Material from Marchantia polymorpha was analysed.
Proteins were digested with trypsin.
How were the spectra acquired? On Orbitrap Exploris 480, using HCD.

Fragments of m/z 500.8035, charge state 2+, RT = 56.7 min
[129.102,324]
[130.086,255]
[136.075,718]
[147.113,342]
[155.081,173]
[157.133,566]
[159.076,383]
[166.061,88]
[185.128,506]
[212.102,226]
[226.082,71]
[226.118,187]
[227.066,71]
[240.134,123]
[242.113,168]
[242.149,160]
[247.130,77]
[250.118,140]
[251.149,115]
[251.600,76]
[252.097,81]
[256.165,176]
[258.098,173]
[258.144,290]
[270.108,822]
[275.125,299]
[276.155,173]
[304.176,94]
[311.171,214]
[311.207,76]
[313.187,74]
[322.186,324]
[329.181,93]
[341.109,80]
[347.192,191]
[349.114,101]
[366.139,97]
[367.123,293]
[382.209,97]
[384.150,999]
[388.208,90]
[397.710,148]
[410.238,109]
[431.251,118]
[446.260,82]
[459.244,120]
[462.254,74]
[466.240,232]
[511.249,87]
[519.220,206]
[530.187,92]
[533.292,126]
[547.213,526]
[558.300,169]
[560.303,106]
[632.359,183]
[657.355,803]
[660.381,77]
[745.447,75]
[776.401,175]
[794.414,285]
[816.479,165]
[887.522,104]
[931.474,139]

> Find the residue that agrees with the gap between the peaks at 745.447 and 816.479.
Taking the difference yields 71.032, in agreement with alanine (A), residue mass 71.037.

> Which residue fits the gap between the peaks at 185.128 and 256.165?
The distance between the peaks is 71.037, which fits the residue mass of alanine (A), 71.037.

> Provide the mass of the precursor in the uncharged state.
Taking the proton mass 1.00728 off the m/z and then multiplying by 2 gives 999.592 Da.

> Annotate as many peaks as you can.
mz,ion
147.113,y1
276.155,y2
462.254,y4
533.292,y5
632.359,y6
745.447,y7
816.479,y8
887.522,y9
185.128,b2
256.165,b3
129.102,y1-H2O
130.086,y1-NH3
258.144,y2-H2O
157.133,a2

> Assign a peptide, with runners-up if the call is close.
1) IAAIVASVEK, probability 0.99

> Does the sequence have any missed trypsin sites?
None present.

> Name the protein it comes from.
Protein ROOT HAIR DEFECTIVE 3 homolog (Mp_1g14480, A0AAF6AQ49), residues 479 to 488 (shared; other genes: 1).